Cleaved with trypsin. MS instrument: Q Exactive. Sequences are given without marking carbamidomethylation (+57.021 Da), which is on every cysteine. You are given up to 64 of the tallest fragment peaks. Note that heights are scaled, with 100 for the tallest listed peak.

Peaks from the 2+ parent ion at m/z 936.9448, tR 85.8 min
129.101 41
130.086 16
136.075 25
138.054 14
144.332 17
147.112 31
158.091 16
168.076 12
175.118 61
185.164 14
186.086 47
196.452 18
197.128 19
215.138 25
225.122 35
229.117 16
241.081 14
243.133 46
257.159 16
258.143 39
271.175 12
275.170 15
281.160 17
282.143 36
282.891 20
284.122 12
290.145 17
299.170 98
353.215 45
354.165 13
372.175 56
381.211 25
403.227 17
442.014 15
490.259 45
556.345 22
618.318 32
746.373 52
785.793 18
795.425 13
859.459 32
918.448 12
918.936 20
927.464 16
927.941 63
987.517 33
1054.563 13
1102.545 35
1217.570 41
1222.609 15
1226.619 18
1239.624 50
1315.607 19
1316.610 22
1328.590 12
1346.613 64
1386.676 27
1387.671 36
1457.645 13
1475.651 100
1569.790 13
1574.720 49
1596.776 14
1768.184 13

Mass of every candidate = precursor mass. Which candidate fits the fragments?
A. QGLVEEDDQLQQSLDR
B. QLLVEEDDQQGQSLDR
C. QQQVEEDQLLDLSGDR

The peptide is QGLVEEDDQLQQSLDR (A).

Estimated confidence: 0.90
Peak annotations:
y12+: 1475.65
b3+: 299.17
y11+: 1346.61
precursor-H2O++: 927.94
y1+: 175.12
y6+: 746.37
y13+: 1574.72
b2+: 186.09
y4+: 490.26
y10+: 1217.57
b3-NH3+: 282.14
y9+: 1102.55
y8+: 987.52
y5+: 618.32
y7+: 859.46
b4-NH3+: 381.21
b3-H2O+: 281.16
y3+: 403.23
y2+: 290.15
a2+: 158.09
internal VE: 229.12
y12-H2O+: 1457.65
a3+: 271.18
b2-H2O+: 168.08
y11-H2O+: 1328.59
Probably mixed in: EIEIFPAERDDAPIQK (2+), giving y1+ 147.11, b2+ 243.13, y2+ 275.17, b3+ 372.18, y5+ 556.35, y11+ 1239.62, b11+ 1315.61, b14+ 1596.78